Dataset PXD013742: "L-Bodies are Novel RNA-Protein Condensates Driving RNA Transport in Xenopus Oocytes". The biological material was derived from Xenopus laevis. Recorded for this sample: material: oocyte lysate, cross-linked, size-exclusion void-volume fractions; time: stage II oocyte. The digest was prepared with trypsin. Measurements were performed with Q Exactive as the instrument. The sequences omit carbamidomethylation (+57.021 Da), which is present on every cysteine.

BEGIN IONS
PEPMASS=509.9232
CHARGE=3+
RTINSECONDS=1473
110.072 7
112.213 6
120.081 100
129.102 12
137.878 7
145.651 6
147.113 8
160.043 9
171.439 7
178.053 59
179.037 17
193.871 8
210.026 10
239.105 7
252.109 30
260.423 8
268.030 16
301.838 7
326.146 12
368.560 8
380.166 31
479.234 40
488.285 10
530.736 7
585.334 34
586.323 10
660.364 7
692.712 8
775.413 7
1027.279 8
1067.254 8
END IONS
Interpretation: NHQVFSTEPNNLK (confidence 99%)
Mods: none
Formula: C66H102N20O22
Monoisotopic mass: 1526.7478 Da
Precursor error: +0.0 ppm
Bonds covered: 6 of 12
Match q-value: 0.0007
Fragment ions: 147.113 -> y1, 488.285 -> y4, 585.334 -> y5, 252.109 -> b2, 380.166 -> b3, 479.234 -> b4, 129.102 -> y1-H2O, 326.146 -> internal PNN, 110.072 -> imm(H), 120.081 -> imm(F)